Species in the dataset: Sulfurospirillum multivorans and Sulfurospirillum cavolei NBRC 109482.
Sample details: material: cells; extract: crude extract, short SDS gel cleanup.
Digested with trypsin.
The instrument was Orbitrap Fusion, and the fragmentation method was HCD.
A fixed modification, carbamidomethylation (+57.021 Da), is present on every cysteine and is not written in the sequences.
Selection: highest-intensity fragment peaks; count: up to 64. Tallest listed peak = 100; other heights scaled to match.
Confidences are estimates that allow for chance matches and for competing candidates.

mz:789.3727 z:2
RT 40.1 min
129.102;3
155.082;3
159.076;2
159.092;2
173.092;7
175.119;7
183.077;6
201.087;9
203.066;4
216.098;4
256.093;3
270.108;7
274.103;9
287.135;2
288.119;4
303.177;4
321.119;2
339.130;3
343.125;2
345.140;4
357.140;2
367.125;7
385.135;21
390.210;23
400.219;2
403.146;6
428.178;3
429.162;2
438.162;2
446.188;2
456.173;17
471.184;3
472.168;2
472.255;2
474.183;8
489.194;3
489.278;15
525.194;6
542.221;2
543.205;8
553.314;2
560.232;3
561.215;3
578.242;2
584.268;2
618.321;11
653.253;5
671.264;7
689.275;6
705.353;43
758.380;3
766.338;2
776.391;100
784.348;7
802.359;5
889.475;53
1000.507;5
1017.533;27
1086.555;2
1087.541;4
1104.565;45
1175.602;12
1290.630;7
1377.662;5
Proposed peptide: EASDASQIASEVSQR
Assignment confidence: near certain, 99%
Chemical formula: C62H104N20O28 | Error: -1.3 ppm | Share of listed intensity explained: 89% | Bonds covered: 13 of 14 | Protein match: Methyl-accepting chemotaxis protein (SMUL_1608, A0AA86ANW8) | Location: 327-341 | Taxon: Sulfurospirillum multivorans
Fragment ions:
159.076,internal AS
173.092,a2
175.119,y1
183.077,b2-H2O
201.087,b2
203.066,internal SD
216.098,internal SQ
256.093,internal ASD-H2O
270.108,b3-H2O
274.103,internal ASD
287.135,internal ASQ
288.119,b3
303.177,y2
345.140,internal ASDA
385.135,b4-H2O
390.210,y3
400.219,internal ASQI
403.146,b4
446.188,a5
456.173,b5-H2O
472.255,y4-NH3
474.183,b5
489.278,y4
543.205,b6-H2O
561.215,b6
618.321,y5
671.264,b7-H2O
689.275,b7
705.353,y6
758.380,y7-H2O
776.391,y7
784.348,b8-H2O
802.359,b8
889.475,y8
1000.507,y9-NH3
1017.533,y9
1086.555,y10-H2O
1087.541,y10-NH3
1104.565,y10
1175.602,y11
1290.630,y12
1377.662,y13